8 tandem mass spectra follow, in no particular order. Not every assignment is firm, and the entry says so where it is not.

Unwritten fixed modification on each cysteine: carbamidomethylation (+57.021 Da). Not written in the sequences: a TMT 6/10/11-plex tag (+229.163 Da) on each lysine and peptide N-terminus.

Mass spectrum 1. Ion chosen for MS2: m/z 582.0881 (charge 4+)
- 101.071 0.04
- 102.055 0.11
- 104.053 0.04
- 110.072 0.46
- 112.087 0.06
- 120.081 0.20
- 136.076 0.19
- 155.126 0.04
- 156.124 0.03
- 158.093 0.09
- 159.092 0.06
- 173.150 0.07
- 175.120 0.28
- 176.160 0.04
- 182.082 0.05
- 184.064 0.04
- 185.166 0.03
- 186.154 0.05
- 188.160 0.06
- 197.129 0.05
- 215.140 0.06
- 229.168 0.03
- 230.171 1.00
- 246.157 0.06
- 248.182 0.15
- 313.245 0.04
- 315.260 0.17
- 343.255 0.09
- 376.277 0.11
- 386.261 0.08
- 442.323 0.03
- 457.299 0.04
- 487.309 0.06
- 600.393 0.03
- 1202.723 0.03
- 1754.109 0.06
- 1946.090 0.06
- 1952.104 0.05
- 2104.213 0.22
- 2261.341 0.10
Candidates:
1. IMKELEIKEM(+15.99)MAR	55%
2. IMKELEIKEMM(+15.99)AR	30%
3. another sequence or form	15%
Localization is not certain.
Fragment assignments for the first candidate:
- 101.071 0.04 <?>
- 102.055 0.11 <imm(E)>
- 104.053 0.04 <imm(M)>
- 110.072 0.46 <?>
- 112.087 0.06 <imm(R-NH3)>
- 120.081 0.20 <?>
- 136.076 0.19 <?>
- 155.126 0.04 <?>
- 156.124 0.03 <?>
- 158.093 0.09 <y1-NH3>
- 159.092 0.06 <?>
- 173.150 0.07 <?>
- 175.120 0.28 <y1>
- 176.160 0.04 <?>
- 182.082 0.05 <?>
- 184.064 0.04 <?>
- 185.166 0.03 <?>
- 186.154 0.05 <?>
- 188.160 0.06 <?>
- 197.129 0.05 <?>
- 215.140 0.06 <?>
- 229.168 0.03 <?>
- 230.171 1.00 <intact tag>
- 246.157 0.06 <y2>
- 248.182 0.15 <?>
- 313.245 0.04 <?>
- 315.260 0.17 <a1>
- 343.255 0.09 <b1>
- 376.277 0.11 <?>
- 386.261 0.08 <?>
- 442.323 0.03 <?>
- 457.299 0.04 <?>
- 487.309 0.06 <?>
- 600.393 0.03 <?>
- 1202.723 0.03 <b6>
- 1754.109 0.06 <?>
- 1946.090 0.06 <?>
- 1952.104 0.05 <?>
- 2104.213 0.22 <?>
- 2261.341 0.10 <?>

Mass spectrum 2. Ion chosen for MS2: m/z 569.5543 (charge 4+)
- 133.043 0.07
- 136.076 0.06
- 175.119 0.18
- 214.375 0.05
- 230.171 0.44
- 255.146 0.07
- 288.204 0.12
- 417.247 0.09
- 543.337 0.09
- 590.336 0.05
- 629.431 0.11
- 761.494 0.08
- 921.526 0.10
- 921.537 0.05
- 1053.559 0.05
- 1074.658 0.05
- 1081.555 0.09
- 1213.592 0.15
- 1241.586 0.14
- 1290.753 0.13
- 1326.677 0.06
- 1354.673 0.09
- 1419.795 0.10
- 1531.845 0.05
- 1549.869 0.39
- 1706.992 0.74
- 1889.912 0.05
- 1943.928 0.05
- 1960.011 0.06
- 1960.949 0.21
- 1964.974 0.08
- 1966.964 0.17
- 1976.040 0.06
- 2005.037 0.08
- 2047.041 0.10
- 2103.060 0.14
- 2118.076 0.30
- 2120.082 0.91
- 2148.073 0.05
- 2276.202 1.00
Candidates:
1. SSKCCCIYEKPR	90%
Fragment assignments:
- 133.043 0.07 <imm(C(cam))>
- 136.076 0.06 <imm(Y)>
- 175.119 0.18 <y1>
- 214.375 0.05 <?>
- 230.171 0.44 <intact tag>
- 255.146 0.07 <y2-NH3>
- 288.204 0.12 <?>
- 417.247 0.09 <?>
- 543.337 0.09 <?>
- 590.336 0.05 <?>
- 629.431 0.11 <y3>
- 761.494 0.08 <b3>
- 921.526 0.10 <b4>
- 921.537 0.05 <y5>
- 1053.559 0.05 <a5>
- 1074.658 0.05 <?>
- 1081.555 0.09 <b5>
- 1213.592 0.15 <a6>
- 1241.586 0.14 <b6>
- 1290.753 0.13 <?>
- 1326.677 0.06 <a7>
- 1354.673 0.09 <b7>
- 1419.795 0.10 <?>
- 1531.845 0.05 <?>
- 1549.869 0.39 <?>
- 1706.992 0.74 <?>
- 1889.912 0.05 <?>
- 1943.928 0.05 <?>
- 1960.011 0.06 <?>
- 1960.949 0.21 <?>
- 1964.974 0.08 <?>
- 1966.964 0.17 <?>
- 1976.040 0.06 <?>
- 2005.037 0.08 <?>
- 2047.041 0.10 <?>
- 2103.060 0.14 <?>
- 2118.076 0.30 <?>
- 2120.082 0.91 <?>
- 2148.073 0.05 <?>
- 2276.202 1.00 <?>

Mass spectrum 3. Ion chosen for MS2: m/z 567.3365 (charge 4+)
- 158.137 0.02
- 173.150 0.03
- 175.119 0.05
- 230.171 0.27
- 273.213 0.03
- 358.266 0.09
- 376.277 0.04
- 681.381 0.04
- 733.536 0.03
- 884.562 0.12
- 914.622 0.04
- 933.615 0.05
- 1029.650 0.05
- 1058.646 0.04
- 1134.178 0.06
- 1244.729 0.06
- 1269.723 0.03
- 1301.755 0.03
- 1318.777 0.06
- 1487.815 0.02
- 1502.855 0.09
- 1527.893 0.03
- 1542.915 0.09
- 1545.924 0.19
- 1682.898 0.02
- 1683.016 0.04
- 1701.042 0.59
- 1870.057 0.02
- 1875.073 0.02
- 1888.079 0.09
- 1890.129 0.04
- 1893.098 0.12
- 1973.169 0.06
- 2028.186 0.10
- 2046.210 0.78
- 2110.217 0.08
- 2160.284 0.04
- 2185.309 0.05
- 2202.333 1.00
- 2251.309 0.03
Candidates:
1. M(+15.99)VKDQQEAEKK	90%
Fragment assignments:
- 158.137 0.02 <?>
- 173.150 0.03 <?>
- 175.119 0.05 <?>
- 230.171 0.27 <intact tag>
- 273.213 0.03 <?>
- 358.266 0.09 <y1-H2O>
- 376.277 0.04 <y1>
- 681.381 0.04 <?>
- 733.536 0.03 <y2>
- 884.562 0.12 <b4-CH4SO>
- 914.622 0.04 <?>
- 933.615 0.05 <y4>
- 1029.650 0.05 <?>
- 1058.646 0.04 <?>
- 1134.178 0.06 <?>
- 1244.729 0.06 <?>
- 1269.723 0.03 <b7-CH4SO>
- 1301.755 0.03 <y7-NH3>
- 1318.777 0.06 <y7>
- 1487.815 0.02 <?>
- 1502.855 0.09 <?>
- 1527.893 0.03 <?>
- 1542.915 0.09 <?>
- 1545.924 0.19 <?>
- 1682.898 0.02 <?>
- 1683.016 0.04 <?>
- 1701.042 0.59 <?>
- 1870.057 0.02 <?>
- 1875.073 0.02 <?>
- 1888.079 0.09 <?>
- 1890.129 0.04 <y10>
- 1893.098 0.12 <?>
- 1973.169 0.06 <?>
- 2028.186 0.10 <?>
- 2046.210 0.78 <?>
- 2110.217 0.08 <?>
- 2160.284 0.04 <?>
- 2185.309 0.05 <?>
- 2202.333 1.00 <?>
- 2251.309 0.03 <?>

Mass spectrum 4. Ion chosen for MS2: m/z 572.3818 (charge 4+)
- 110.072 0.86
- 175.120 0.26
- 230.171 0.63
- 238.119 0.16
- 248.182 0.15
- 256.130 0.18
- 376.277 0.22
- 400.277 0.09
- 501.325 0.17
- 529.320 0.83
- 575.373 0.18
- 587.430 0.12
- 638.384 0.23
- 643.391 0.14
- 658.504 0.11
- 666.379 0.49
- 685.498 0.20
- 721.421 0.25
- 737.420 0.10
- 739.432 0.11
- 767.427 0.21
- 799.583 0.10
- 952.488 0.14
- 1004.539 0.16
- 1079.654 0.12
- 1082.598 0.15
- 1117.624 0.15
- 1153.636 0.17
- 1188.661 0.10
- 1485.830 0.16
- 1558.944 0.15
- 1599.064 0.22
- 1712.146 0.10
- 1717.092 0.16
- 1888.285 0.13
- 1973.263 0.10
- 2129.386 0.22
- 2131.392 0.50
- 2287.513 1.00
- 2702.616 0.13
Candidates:
1. KVISLNKQIAQK	90%
Fragment assignments:
- 110.072 0.86 <?>
- 175.120 0.26 <?>
- 230.171 0.63 <intact tag>
- 238.119 0.16 <?>
- 248.182 0.15 <?>
- 256.130 0.18 <?>
- 376.277 0.22 <y1>
- 400.277 0.09 <?>
- 501.325 0.17 <?>
- 529.320 0.83 <?>
- 575.373 0.18 <y3>
- 587.430 0.12 <b1>
- 638.384 0.23 <?>
- 643.391 0.14 <?>
- 658.504 0.11 <a2>
- 666.379 0.49 <?>
- 685.498 0.20 <?>
- 721.421 0.25 <?>
- 737.420 0.10 <?>
- 739.432 0.11 <?>
- 767.427 0.21 <?>
- 799.583 0.10 <b3>
- 952.488 0.14 <?>
- 1004.539 0.16 <?>
- 1079.654 0.12 <?>
- 1082.598 0.15 <?>
- 1117.624 0.15 <?>
- 1153.636 0.17 <?>
- 1188.661 0.10 <?>
- 1485.830 0.16 <?>
- 1558.944 0.15 <?>
- 1599.064 0.22 <b8>
- 1712.146 0.10 <b9>
- 1717.092 0.16 <?>
- 1888.285 0.13 <?>
- 1973.263 0.10 <?>
- 2129.386 0.22 <?>
- 2131.392 0.50 <?>
- 2287.513 1.00 <?>
- 2702.616 0.13 <?>

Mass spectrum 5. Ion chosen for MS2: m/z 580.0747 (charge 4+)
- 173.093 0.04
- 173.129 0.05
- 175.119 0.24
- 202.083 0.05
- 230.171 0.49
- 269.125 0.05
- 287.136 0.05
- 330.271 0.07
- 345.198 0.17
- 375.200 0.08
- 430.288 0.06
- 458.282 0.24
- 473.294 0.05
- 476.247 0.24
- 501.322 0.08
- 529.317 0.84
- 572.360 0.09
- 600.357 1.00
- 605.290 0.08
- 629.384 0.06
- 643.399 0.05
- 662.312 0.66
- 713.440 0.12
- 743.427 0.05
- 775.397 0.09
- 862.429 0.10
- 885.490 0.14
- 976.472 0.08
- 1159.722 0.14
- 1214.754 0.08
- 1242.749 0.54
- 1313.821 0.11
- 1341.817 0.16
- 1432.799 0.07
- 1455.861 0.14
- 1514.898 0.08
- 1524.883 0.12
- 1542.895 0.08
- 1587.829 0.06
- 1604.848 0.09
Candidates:
1. DLAALGDKVNSLGETAER	99%
Fragment assignments:
- 173.093 0.04 <internal-TA>
- 173.129 0.05 <?>
- 175.119 0.24 <y1>
- 202.083 0.05 <internal-NS>
- 230.171 0.49 <intact tag>
- 269.125 0.05 <?>
- 287.136 0.05 <y2-NH3>
- 330.271 0.07 <?>
- 345.198 0.17 <b1>
- 375.200 0.08 <y3>
- 430.288 0.06 <a2>
- 458.282 0.24 <b2>
- 473.294 0.05 <internal-DK>
- 476.247 0.24 <y4>
- 501.322 0.08 <a3>
- 529.317 0.84 <b3>
- 572.360 0.09 <a4>
- 600.357 1.00 <b4>
- 605.290 0.08 <y5>
- 629.384 0.06 <internal-GDKV>
- 643.399 0.05 <internal-LGDK>
- 662.312 0.66 <y6>
- 713.440 0.12 <b5>
- 743.427 0.05 <?>
- 775.397 0.09 <y7>
- 862.429 0.10 <y8>
- 885.490 0.14 <b7>
- 976.472 0.08 <y9>
- 1159.722 0.14 <?>
- 1214.754 0.08 <a8>
- 1242.749 0.54 <b8>
- 1313.821 0.11 <a9>
- 1341.817 0.16 <b9>
- 1432.799 0.07 <y11>
- 1455.861 0.14 <b10>
- 1514.898 0.08 <a11>
- 1524.883 0.12 <b11-H2O>
- 1542.895 0.08 <b11>
- 1587.829 0.06 <y13-NH3>
- 1604.848 0.09 <y13>

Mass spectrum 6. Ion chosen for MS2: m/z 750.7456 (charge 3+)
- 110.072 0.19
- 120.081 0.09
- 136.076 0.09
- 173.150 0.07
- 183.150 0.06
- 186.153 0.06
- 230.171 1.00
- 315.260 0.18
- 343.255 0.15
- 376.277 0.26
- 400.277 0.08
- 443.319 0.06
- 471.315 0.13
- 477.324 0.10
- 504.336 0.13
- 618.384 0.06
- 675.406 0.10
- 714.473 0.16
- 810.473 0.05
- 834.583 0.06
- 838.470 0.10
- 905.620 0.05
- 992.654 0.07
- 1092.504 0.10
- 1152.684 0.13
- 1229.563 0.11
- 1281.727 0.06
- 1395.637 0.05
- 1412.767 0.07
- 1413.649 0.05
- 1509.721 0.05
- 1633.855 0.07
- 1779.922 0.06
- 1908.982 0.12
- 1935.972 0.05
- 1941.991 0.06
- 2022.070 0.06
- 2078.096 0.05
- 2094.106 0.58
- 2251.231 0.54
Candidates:
1. IGAFGYMECSAKTK	99%
Fragment assignments:
- 110.072 0.19 <?>
- 120.081 0.09 <imm(F)>
- 136.076 0.09 <imm(Y)>
- 173.150 0.07 <?>
- 183.150 0.06 <?>
- 186.153 0.06 <?>
- 230.171 1.00 <intact tag>
- 315.260 0.18 <a1>
- 343.255 0.15 <b1>
- 376.277 0.26 <y1>
- 400.277 0.08 <b2>
- 443.319 0.06 <a3>
- 471.315 0.13 <b3>
- 477.324 0.10 <y2>
- 504.336 0.13 <?>
- 618.384 0.06 <b4>
- 675.406 0.10 <b5>
- 714.473 0.16 <?>
- 810.473 0.05 <a6>
- 834.583 0.06 <y3>
- 838.470 0.10 <b6>
- 905.620 0.05 <y4>
- 992.654 0.07 <y5>
- 1092.504 0.10 <?>
- 1152.684 0.13 <y6>
- 1229.563 0.11 <?>
- 1281.727 0.06 <y7>
- 1395.637 0.05 <?>
- 1412.767 0.07 <y8>
- 1413.649 0.05 <?>
- 1509.721 0.05 <?>
- 1633.855 0.07 <?>
- 1779.922 0.06 <y11>
- 1908.982 0.12 <?>
- 1935.972 0.05 <?>
- 1941.991 0.06 <?>
- 2022.070 0.06 <?>
- 2078.096 0.05 <?>
- 2094.106 0.58 <?>
- 2251.231 0.54 <?>

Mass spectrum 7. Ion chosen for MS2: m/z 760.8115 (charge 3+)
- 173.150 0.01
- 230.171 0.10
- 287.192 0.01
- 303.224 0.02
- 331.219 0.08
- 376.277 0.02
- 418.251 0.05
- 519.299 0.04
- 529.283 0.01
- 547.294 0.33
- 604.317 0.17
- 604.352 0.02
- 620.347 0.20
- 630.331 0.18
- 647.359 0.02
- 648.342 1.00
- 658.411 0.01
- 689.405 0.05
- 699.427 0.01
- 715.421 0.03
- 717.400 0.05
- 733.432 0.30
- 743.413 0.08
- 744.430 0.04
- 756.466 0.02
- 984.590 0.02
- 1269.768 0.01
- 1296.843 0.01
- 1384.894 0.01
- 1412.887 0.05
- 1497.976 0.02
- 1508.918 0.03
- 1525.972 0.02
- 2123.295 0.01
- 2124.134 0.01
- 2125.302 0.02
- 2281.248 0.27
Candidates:
1. KGQPDAKIPPNAK	90%
Fragment assignments:
- 173.150 0.01 <?>
- 230.171 0.10 <intact tag>
- 287.192 0.01 <?>
- 303.224 0.02 <?>
- 331.219 0.08 <?>
- 376.277 0.02 <y1>
- 418.251 0.05 <?>
- 519.299 0.04 <?>
- 529.283 0.01 <?>
- 547.294 0.33 <?>
- 604.317 0.17 <?>
- 604.352 0.02 <?>
- 620.347 0.20 <?>
- 630.331 0.18 <?>
- 647.359 0.02 <?>
- 648.342 1.00 <?>
- 658.411 0.01 <y4>
- 689.405 0.05 <?>
- 699.427 0.01 <?>
- 715.421 0.03 <?>
- 717.400 0.05 <?>
- 733.432 0.30 <?>
- 743.413 0.08 <?>
- 744.430 0.04 <?>
- 756.466 0.02 <?>
- 984.590 0.02 <b5>
- 1269.768 0.01 <?>
- 1296.843 0.01 <y8>
- 1384.894 0.01 <a7>
- 1412.887 0.05 <b7>
- 1497.976 0.02 <a8>
- 1508.918 0.03 <y10>
- 1525.972 0.02 <b8>
- 2123.295 0.01 <?>
- 2124.134 0.01 <?>
- 2125.302 0.02 <?>
- 2281.248 0.27 <?>

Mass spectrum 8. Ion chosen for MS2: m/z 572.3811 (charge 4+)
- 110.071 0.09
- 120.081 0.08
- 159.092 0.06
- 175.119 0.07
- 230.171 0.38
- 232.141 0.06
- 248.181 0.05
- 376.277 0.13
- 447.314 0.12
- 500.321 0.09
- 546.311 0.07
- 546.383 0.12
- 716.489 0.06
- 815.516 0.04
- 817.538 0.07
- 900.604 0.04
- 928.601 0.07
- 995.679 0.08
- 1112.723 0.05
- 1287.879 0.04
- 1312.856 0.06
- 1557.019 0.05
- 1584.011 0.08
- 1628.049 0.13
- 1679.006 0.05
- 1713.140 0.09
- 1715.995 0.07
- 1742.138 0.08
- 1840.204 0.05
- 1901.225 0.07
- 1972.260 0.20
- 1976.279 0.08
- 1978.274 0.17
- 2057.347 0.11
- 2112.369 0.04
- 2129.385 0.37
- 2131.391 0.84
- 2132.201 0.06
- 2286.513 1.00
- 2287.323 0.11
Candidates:
1. GGNKLALKTGIVAK	99%
Fragment assignments:
- 110.071 0.09 <?>
- 120.081 0.08 <?>
- 159.092 0.06 <?>
- 175.119 0.07 <?>
- 230.171 0.38 <intact tag>
- 232.141 0.06 <?>
- 248.181 0.05 <?>
- 376.277 0.13 <y1>
- 447.314 0.12 <y2>
- 500.321 0.09 <b6++>
- 546.311 0.07 <?>
- 546.383 0.12 <y3>
- 716.489 0.06 <y5>
- 815.516 0.04 <b4>
- 817.538 0.07 <y6>
- 900.604 0.04 <a5>
- 928.601 0.07 <b5>
- 995.679 0.08 <?>
- 1112.723 0.05 <b7>
- 1287.879 0.04 <y8>
- 1312.856 0.06 <?>
- 1557.019 0.05 <?>
- 1584.011 0.08 <?>
- 1628.049 0.13 <b10>
- 1679.006 0.05 <?>
- 1713.140 0.09 <?>
- 1715.995 0.07 <?>
- 1742.138 0.08 <?>
- 1840.204 0.05 <b12>
- 1901.225 0.07 <?>
- 1972.260 0.20 <?>
- 1976.279 0.08 <?>
- 1978.274 0.17 <?>
- 2057.347 0.11 <?>
- 2112.369 0.04 <?>
- 2129.385 0.37 <?>
- 2131.391 0.84 <?>
- 2132.201 0.06 <?>
- 2286.513 1.00 <parent>
- 2287.323 0.11 <?>

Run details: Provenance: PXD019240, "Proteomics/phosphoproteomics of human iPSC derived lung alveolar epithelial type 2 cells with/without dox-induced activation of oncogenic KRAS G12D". The sample comes from Homo sapiens. Digestion of the proteins employed trypsin. Mass spectrometer: Q Exactive HF-X. The peak lists were processed by MaxQuant, which moves fragments of known charge to their 1+ m/z.